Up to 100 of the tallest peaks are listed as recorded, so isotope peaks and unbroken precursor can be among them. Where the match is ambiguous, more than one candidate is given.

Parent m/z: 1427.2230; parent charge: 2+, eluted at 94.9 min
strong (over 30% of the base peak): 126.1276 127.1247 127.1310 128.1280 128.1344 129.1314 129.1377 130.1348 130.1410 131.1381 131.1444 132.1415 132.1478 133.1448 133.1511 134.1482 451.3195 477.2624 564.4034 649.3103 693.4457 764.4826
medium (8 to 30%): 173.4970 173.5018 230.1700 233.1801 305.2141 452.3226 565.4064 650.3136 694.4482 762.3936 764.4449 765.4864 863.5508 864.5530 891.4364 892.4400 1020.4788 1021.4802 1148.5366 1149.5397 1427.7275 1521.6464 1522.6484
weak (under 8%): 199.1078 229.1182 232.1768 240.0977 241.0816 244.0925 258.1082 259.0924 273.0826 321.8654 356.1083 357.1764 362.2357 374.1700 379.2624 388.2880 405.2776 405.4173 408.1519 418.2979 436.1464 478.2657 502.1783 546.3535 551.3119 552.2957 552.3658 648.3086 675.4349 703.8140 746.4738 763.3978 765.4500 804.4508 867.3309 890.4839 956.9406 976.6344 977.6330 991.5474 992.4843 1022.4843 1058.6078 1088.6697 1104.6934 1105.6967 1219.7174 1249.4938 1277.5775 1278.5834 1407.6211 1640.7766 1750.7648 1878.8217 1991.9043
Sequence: (+304.21)-GDGDLEEQEEDIDQIVAEIK(+304.21) [confident]
Modified residues: a TMTpro tag on the N-terminus and a TMTpro tag on K20 | Calculated monoisotopic mass: 2852.4424 Da | Share of listed intensity explained: 87% | Bonds covered: 17 of 19 | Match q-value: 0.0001 | Protein: Amyloid-beta A4 precursor protein-binding family A member 2 (Apba2, O35431) | Protein's organism: Rattus norvegicus | Precursor neutral mass: 2852.431 Da | Residues the ladder does not order: G3-D4, E10-D11
Assigned peaks:
| m/z | ion |
|---|---|
| 451.3195 | y1+ |
| 564.4034 | y2+ |
| 693.4457 | y3+ |
| 764.4826 | y4+ |
| 863.5508 | y5+ |
| 976.6344 | y6+ |
| 1104.6934 | y7+ |
| 1219.7174 | y8+ |
| 362.2357 | b1+ |
| 477.2624 | b2+ |
| 649.3103 | b4+ |
| 762.3936 | b5+ |
| 891.4364 | b6+ |
| 1020.4788 | b7+ |
| 1148.5366 | b8+ |
| 1277.5775 | b9+ |
| 1521.6464 | b11+ |
| 675.4349 | y3-H2O+ |
| 746.4738 | y4-H2O+ |
| 992.4843 | a7+ |
| 229.1182 | int DL |
| 240.0977 | int EQ-H2O |
| 241.0816 | int EE-H2O |
| 244.0925 | int DQ |
| 258.1082 | int EQ |
| 259.0924 | int EE |
| 357.1764 | int IDQ |
| 502.1783 | int QEED |
| 305.2141 | cleaved tag |
| 126.1276 | reporter ion |
| 127.1247 | reporter ion |
| 127.1310 | reporter ion |
| 128.1280 | reporter ion |
| 128.1344 | reporter ion |
| 129.1314 | reporter ion |
| 129.1377 | reporter ion |
| 130.1348 | reporter ion |
| 130.1410 | reporter ion |
| 131.1381 | reporter ion |
| 131.1444 | reporter ion |
| 132.1415 | reporter ion |
| 132.1478 | reporter ion |
| 133.1448 | reporter ion |
| 133.1511 | reporter ion |
| 134.1482 | reporter ion |
| 452.3226 | y1+ M+1 |
| 478.2657 | b2+ M+1 |
| 565.4064 | y2+ M+1 |
| 650.3136 | b4+ M+1 |
| 694.4482 | y3+ M+1 |
| 763.3978 | b5+ M+1 |
| 765.4864 | y4+ M+1 |
| 864.5530 | y5+ M+1 |
| 892.4400 | b6+ M+1 |
| 977.6330 | y6+ M+1 |
| 1021.4802 | b7+ M+1 |
| 1022.4843 | b7+ M+2 |
| 1105.6967 | y7+ M+1 |
| 1149.5397 | b8+ M+1 |
| 1278.5834 | b9+ M+1 |
| 1522.6484 | b11+ M+1 |

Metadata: The sample derives from Rattus norvegicus. Recorded for this sample: material: whole brain. Protease: trypsin. The spectra come from Orbitrap Fusion, and fragmentation was by HCD.